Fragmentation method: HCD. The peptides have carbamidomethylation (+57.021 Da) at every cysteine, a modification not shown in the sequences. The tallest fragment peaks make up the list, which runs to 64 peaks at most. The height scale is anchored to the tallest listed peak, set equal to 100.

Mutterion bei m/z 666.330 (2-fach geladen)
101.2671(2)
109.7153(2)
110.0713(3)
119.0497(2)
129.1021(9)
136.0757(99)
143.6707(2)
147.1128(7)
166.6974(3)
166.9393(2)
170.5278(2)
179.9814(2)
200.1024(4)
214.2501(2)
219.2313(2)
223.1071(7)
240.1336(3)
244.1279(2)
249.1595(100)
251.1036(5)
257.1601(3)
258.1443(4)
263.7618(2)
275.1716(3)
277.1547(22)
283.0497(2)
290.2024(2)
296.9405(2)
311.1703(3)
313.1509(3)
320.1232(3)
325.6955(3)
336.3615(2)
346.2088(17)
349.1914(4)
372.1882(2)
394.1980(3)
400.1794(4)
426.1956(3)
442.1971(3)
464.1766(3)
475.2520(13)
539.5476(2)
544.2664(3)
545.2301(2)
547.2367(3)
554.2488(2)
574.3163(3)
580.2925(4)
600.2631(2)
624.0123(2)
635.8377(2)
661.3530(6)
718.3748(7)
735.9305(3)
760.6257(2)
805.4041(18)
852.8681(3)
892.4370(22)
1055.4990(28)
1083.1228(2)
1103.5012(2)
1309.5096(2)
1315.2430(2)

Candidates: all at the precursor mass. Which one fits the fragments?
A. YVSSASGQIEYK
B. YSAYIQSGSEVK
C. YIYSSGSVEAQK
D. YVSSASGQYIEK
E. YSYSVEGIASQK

YIYSSGSVEAQK, choice C.

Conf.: almost certain
Matched peaks: 129.10 y1-H2O; 136.08 imm Y; 147.11 y1; 200.10 internal AQ; 223.11 internal YS-CO; 244.13 internal GSV; 249.16 a2; 251.10 internal YS; 257.16 y2-H2O; 258.14 y2-NH3; 275.17 y2; 277.15 b2; 346.21 y3; 394.20 y8-H2O++; 475.25 y4; 574.32 y5; 661.35 y6; 718.37 y7; 805.40 y8; 892.44 y9; 1055.50 y10